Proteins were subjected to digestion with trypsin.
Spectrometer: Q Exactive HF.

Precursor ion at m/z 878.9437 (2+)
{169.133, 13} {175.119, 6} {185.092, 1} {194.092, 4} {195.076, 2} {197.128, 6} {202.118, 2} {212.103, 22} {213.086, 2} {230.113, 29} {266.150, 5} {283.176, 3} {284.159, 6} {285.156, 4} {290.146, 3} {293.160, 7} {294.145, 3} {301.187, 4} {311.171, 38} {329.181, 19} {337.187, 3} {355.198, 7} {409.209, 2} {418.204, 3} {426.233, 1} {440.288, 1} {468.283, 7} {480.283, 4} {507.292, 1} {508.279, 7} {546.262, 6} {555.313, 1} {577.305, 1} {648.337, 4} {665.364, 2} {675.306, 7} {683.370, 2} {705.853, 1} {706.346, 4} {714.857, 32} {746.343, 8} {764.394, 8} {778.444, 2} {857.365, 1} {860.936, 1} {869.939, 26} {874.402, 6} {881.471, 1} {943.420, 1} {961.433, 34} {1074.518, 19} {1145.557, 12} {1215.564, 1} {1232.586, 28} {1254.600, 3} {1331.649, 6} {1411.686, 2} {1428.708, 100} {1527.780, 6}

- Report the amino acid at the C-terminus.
  Arginine, symbol R.

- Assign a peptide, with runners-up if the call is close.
  QTVPVSAISQAEQQDR, 0.99

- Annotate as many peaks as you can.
  175.12 (y1+), 290.15 (y2+), 418.20 (y3+), 546.26 (y4+), 675.31 (y5+), 746.34 (y6+), 874.40 (y7+), 961.43 (y8+), 1074.52 (y9+), 1145.56 (y10+), 1232.59 (y11+), 1331.65 (y12+), 1428.71 (y13+), 714.86 (y13++), 1527.78 (y14+), 764.39 (y14++), 230.11 (b2+), 329.18 (b3+), 426.23 (b4+), 683.37 (b7+), 943.42 (y8-H2O+), 1215.56 (y11-NH3+), 1411.69 (y13-NH3+), 705.85 (y13-H2O++), 706.35 (y13-NH3++), 212.10 (b2-H2O+), 213.09 (b2-NH3+), 311.17 (b3-H2O+), 409.21 (b4-NH3+), 507.29 (b5-H2O+), 508.28 (b5-NH3+), 665.36 (b7-H2O+), 778.44 (b8-H2O+), 202.12 (a2+), 301.19 (a3+), 869.94 (p-H2O++), 169.13 (internal VP-CO), 197.13 (internal VP), 266.15 (internal PVS-H2O), 284.16 (internal PVS), 355.20 (internal PVSA), 468.28 (internal PVSAI), 555.31 (internal PVSAIS)

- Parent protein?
  Phycobiliprotein ApcE (apcE, Q55544), residues 18 to 33.

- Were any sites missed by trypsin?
  None were missed.